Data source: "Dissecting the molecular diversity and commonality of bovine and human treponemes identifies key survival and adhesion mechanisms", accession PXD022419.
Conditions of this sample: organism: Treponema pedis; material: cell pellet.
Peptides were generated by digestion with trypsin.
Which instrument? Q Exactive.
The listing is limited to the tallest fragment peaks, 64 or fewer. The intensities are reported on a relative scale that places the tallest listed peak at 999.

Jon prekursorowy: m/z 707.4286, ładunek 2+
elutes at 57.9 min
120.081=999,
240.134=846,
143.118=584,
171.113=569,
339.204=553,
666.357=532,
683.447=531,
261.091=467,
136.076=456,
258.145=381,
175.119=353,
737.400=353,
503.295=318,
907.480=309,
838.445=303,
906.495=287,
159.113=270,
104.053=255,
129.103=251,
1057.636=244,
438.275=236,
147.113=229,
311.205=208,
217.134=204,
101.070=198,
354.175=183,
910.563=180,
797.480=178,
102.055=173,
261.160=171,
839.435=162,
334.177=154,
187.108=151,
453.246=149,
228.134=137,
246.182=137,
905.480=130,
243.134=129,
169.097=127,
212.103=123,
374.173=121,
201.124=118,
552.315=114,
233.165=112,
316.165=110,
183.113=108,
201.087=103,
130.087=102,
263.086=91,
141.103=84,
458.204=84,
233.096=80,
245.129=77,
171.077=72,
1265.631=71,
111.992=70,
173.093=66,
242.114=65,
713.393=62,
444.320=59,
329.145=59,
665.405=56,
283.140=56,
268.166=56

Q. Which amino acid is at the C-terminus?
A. Lysine, symbol K.

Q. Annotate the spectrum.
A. y1 +K 147.113, y2 +V 246.182, y4 +VV 444.320, y7 +PAA 683.447, y8 +N 797.480, y9 +L 910.563, y10 +F 1057.636, b2 +AV 171.113, b3 +S 258.145, y1-H2O 129.103, y1-NH3 130.087, b3-H2O 240.134, b4-H2O 339.204, b7-H2O 713.393, a2 143.118, internal NPA 283.140, internal SVF-H2O 316.165, internal SVF 334.177, internal NPAA 354.175, internal PAAVV 438.275, F immonium 120.081

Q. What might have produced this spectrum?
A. AVSVFLNPAAVVVK - 99%